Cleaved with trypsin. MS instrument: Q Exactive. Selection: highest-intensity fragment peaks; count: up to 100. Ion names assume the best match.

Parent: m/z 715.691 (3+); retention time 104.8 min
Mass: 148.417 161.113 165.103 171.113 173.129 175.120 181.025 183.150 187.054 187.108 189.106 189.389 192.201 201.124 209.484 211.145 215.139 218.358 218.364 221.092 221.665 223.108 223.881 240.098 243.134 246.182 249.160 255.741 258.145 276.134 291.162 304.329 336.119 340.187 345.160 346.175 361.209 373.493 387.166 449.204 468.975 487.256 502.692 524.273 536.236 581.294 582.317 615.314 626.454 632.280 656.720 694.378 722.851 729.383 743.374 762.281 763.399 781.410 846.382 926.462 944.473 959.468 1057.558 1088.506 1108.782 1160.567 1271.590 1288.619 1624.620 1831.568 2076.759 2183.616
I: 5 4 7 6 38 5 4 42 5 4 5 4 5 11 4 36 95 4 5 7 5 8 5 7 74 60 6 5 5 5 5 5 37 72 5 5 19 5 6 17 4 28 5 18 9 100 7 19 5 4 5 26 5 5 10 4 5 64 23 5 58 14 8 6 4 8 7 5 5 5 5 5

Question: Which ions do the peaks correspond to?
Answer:
  581.294 y5+
  215.139 a2+
  243.134 b2+
  340.187 b3+
  781.410 y7+
  246.182 y2+
  944.473 y8+
  183.150 internal PL-CO
  173.129 internal SL-CO
  336.119 internal GYD
  211.145 internal PL
  487.256 internal PLEF
  694.378 y6+
  361.209 y3+
  615.314 internal PLEFQ
  524.273 y4+
  449.204 internal LGYD
  201.124 internal SL
  743.374 internal PLEFQQ
  1057.558 y9+
  1160.567 y10+
  582.317 b5+
  1271.590 y11-NH3+
  221.092 internal GY
  171.113 internal LG
  1088.506 b9+
  258.145 internal SLG
  1288.619 y11+
  345.160 internal QCL
  763.399 y7-H2O+
  276.134 internal FQ
  926.462 y8-H2O+
  729.383 b6+

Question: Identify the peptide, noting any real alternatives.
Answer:
  LEPLEFQQCLYSLGYDVK - secure, 99%

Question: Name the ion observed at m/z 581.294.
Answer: Peak m/z 581.294 -> y5+: the last 5 residues (GYDVK), charge 1+.

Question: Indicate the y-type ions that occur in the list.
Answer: y2, y3, y4, y5, y6, y7, y8, y9, y10 and y11.